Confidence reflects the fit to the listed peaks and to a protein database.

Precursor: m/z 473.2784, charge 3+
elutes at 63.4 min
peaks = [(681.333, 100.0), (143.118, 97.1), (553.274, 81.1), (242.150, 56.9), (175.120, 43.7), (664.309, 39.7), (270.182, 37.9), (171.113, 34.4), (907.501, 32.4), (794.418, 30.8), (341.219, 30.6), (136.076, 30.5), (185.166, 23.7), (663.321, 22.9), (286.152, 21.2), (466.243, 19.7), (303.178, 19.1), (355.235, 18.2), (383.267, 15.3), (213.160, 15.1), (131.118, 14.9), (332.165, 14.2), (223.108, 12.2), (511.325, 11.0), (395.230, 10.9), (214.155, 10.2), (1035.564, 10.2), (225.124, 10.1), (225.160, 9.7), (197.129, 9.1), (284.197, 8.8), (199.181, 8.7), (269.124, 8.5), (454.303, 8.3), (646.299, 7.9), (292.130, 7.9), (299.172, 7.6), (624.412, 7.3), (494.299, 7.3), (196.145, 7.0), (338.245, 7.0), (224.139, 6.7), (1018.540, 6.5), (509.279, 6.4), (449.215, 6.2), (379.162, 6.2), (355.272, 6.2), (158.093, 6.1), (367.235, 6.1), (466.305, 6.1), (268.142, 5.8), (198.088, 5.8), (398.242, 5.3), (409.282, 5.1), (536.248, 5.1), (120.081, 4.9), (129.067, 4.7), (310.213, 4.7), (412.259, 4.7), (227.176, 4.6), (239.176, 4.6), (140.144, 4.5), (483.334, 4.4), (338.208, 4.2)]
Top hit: GLVLQLIQSYQR
ID confidence: secure
Other contenders: none
Monoisotopic mass: 1416.8089 Da; Explained intensity: 83%; Cleavages seen: 10 of 11; Protein: Sentrin-specific protease 3 (SENP3, Q9H4L4); Location: 358-369; Taxon: Homo sapiens; Precursor neutral mass: 1416.813 Da
Peak assignments: 136.076 immonium Y | 143.118 a2 | 158.093 y1-NH3 | 171.113 b2 | 175.120 y1 | 185.166 internal LV-CO | 199.181 internal LI-CO | 213.160 internal LV | 214.155 internal LQ-CO | 227.176 internal LI | 242.150 internal LQ | 270.182 b3 | 286.152 y2-NH3 | 292.130 internal YQ | 303.178 y2 | 332.165 y5-H2O++ | 341.219 internal VLQ | 355.235 internal LQL | 355.272 a4 | 379.162 internal QSY | 383.267 b4 | 449.215 y3-NH3 | 454.303 internal LVLQ | 466.243 y3 | 483.334 a5 | 494.299 b5-NH3 | 509.279 y8-H2O++ | 511.325 b5 | 536.248 y4-NH3 | 553.274 y4 | 624.412 b6 | 663.321 y5-H2O | 664.309 y5-NH3 | 681.333 y5 | 794.418 y6 | 907.501 y7 | 1018.540 y8-NH3 | 1035.564 y8

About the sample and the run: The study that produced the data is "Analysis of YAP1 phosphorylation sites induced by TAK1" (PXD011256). The sample was sourced from Homo sapiens. The sample: strain: HEK293T; material: cells; genotype: Flag-YAP with HA-TAK1 overexpression; extract: anti-Flag immunoprecipitate (YAP). Proteins were subjected to digestion with trypsin. Data were collected with HCD fragmentation on LTQ Orbitrap Elite.